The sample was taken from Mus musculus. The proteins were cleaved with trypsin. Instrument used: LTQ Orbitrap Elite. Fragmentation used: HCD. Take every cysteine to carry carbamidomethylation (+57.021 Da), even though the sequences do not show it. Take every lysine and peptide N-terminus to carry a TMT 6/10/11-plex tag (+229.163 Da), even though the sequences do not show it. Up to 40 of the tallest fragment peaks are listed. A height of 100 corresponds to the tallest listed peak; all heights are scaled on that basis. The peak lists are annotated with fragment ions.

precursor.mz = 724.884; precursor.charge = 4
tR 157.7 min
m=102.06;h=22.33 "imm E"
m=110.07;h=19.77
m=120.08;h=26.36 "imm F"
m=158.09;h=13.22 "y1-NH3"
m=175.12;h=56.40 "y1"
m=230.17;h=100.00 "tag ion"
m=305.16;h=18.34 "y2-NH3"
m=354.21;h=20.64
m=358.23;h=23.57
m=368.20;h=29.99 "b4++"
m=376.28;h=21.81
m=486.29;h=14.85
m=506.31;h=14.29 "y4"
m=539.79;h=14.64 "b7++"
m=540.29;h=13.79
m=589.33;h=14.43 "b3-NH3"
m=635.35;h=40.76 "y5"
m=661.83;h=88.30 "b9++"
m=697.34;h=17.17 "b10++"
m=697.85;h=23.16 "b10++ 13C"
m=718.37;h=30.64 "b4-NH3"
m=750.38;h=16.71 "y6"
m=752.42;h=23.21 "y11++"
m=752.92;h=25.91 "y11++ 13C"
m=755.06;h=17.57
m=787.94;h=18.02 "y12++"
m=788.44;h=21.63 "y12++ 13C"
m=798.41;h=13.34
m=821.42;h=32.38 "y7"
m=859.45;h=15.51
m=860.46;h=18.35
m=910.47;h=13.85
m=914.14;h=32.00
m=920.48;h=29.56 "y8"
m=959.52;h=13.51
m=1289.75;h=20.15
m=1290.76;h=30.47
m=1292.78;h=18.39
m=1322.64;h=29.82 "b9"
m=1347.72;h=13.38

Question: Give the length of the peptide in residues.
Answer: The peptide has 21 residues.

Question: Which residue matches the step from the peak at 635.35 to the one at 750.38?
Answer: A difference of 115.03 is observed; it matches aspartate (D), residue mass 115.03.

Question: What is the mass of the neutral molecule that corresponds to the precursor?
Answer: In daltons, 2895.507, from (m/z − 1.00728) × 4.

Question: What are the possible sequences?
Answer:
1. GRYEITEEDAPEKVADEIAFR | high

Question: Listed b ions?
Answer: b4, b7, b9 and b10.

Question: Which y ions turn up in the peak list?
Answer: y1, y4, y5, y6, y7, y8, y11 and y12.

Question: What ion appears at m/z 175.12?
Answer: Ion y1 is the peak at m/z 175.12: the last residue (R), charge 1+.